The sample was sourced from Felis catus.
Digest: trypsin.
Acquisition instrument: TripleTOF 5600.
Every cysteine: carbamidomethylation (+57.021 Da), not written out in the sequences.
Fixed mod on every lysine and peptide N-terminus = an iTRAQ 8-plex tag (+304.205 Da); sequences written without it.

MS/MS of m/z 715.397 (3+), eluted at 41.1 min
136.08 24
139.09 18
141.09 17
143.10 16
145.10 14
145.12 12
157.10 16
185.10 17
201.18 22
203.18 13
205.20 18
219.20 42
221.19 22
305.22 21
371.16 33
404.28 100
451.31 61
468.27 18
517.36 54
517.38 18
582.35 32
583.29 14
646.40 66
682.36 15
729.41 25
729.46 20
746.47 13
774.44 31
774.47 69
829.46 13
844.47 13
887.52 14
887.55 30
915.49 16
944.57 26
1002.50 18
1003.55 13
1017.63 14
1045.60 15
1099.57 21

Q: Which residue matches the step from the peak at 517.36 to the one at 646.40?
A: For a gap of 129.04, the match is glutamate (E), with residue mass 129.04.

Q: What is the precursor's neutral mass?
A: 2143.169 Da, from (m/z − 1.00728) × 3.

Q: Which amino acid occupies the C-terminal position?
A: Lysine, written K.

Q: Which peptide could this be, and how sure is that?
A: VIEQLGTPSADFMK
Confidence in the match: high

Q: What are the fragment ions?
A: {"y1": 451.31, "y4": 844.47, "y5": 915.49, "y7": 1099.57, "b1": 404.28, "b2": 517.36, "b3": 646.40, "b4": 774.47, "b5": 887.55, "b6": 944.57, "b7": 1045.60, "a4": 746.47, "internal PSAD": 371.16}

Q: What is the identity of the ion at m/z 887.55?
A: Assignment for m/z 887.55: b5, i.e. the first 5 residues (VIEQL), charge 1+.